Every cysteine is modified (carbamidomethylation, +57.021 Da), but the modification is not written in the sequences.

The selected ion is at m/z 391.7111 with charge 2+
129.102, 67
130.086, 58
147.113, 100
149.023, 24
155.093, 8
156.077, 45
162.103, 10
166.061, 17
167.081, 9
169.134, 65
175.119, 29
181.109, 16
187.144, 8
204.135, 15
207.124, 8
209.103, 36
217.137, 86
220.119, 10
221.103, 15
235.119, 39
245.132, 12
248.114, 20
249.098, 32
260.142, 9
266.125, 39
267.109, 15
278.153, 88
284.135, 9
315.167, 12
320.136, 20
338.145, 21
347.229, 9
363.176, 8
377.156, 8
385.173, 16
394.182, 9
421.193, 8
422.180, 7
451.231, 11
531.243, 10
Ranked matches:
1. HAEIQGK (99%)
PTMs: none
Calculated monoisotopic mass: 781.4083 Da
Matched intensity: 35%
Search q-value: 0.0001
Taxon: Proteus mirabilis
Measured neutral mass: 781.408 Da
Order taken from the database: H1-A2
Peak identities: 147.113 (y1); 129.102 (y1-H2O); 130.086 (y1-NH3); 209.103 (b2); 338.145 (b3); 320.136 (b3-H2O); 181.109 (a2); 204.135 (y2); 315.167 (y3-NH3); 451.231 (b4)

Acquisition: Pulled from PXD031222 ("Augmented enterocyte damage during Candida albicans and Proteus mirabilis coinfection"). The study covers Candida albicans and Proteus mirabilis HI4320. Digestion enzyme: trypsin. Measurements were performed with Q Exactive HF as the instrument.